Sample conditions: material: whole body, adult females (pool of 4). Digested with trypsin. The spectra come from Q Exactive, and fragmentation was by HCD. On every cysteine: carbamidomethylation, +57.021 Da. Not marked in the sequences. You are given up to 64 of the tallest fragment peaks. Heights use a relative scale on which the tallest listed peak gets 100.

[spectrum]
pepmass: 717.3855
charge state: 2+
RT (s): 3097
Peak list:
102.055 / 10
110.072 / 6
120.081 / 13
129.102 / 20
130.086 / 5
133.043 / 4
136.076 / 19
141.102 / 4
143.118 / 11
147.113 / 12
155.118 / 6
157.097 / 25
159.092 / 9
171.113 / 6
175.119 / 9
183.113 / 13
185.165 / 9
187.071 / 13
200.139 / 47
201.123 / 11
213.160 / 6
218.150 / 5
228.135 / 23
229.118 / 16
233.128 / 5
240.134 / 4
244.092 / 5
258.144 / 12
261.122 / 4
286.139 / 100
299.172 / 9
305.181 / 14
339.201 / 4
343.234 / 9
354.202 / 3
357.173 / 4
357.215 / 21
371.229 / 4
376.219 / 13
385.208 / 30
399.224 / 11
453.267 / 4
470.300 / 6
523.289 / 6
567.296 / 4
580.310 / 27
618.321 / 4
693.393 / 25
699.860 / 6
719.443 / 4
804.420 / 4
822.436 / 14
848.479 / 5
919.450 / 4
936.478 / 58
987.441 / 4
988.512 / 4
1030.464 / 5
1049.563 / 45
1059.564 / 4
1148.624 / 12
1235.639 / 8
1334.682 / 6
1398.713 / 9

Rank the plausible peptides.
1. VGEVINELGFASAK (99%)

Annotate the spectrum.
102.055  Imm-E
120.081  Imm-F
129.102  a2
130.086  y1-NH3
143.118  int LG-CO
147.113  y1
157.097  b2
171.113  int LG
185.165  int VI-CO
187.071  int GE
200.139  y2-H2O
201.123  y2-NH3
213.160  int VI
218.150  y2
228.135  int IN
229.118  int EV
244.092  int NE
258.144  a3
286.139  b3
305.181  y3
357.215  a4
376.219  y4
385.208  b4
399.224  int GEVI
523.289  y5
580.310  y6
693.393  y7
804.420  y8-H2O
822.436  y8
919.450  y9-NH3
936.478  y9
1049.563  y10
1148.624  y11